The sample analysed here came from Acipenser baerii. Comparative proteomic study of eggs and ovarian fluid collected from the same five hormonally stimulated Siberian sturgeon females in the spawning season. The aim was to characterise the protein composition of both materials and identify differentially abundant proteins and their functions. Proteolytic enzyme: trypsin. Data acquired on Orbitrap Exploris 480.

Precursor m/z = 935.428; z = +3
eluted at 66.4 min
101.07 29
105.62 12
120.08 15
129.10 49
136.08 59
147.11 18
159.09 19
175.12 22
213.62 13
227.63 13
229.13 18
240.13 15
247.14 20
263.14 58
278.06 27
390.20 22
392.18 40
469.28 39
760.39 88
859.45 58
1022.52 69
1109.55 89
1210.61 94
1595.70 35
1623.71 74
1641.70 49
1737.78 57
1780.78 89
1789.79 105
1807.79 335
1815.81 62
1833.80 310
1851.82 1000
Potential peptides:
  VYELQEDGVQGVC[+45.9877]QTSYVIQEDQK, probability 90%
Molecular formula: C119H186N30O44S2; Matched intensity: 22%; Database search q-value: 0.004; Source protein: Guanylate cyclase (EOD39_8564, A0A662YZ26); Residues: 1431-1454; Cleavage: one end was not made by the enzyme
Peaks accounted for:
147.11  y1
390.20  y3
760.39  y6
859.45  y7
1022.52  y8
1109.55  y9
1210.61  y10
263.14  b2
392.18  b3
129.10  y1-H2O
101.07  immonium Q
136.08  immonium Y